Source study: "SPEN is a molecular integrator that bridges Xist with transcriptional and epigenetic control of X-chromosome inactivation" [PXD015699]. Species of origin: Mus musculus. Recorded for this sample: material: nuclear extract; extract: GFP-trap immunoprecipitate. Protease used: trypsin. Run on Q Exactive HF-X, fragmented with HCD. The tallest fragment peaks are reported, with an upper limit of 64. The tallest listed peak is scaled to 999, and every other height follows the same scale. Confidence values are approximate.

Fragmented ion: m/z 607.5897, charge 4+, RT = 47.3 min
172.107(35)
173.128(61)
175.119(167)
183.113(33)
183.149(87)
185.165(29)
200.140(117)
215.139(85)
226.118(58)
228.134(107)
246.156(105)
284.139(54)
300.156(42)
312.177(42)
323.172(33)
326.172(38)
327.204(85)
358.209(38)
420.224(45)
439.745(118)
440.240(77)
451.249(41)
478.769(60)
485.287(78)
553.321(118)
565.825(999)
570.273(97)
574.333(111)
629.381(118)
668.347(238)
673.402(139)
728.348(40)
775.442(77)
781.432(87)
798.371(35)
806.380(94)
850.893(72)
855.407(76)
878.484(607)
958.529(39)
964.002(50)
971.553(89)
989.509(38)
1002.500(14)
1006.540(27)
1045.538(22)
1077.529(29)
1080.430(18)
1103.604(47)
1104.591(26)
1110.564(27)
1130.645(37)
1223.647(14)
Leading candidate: NLVLHTARPGAPPPQPLDLQHR
Conf.: very strong
Alternative assignments: nothing close
Bond coverage: 12 of 21; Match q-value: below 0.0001; Protein match: Basement membrane-specific heparan sulfate proteoglycan core protein (Hspg2, Q05793); Position in protein: 3674-3695; Taxon: Mus musculus
Peak labels:
y1+: 175.119
a2+: 200.140
internal PQ: 226.118
b2+: 228.134
y2+: 312.177
internal PPQ: 323.172
internal PLD: 326.172
b3+: 327.204
internal PPPQ: 420.224
y7++: 439.745
y3+: 440.240
y4+: 553.321
b11++: 565.825
y5+: 668.347
b15++: 775.442
y6+: 781.432
y7+: 878.484
y8-NH3+: 989.509
y8+: 1006.540
y9+: 1103.604
b11+: 1130.645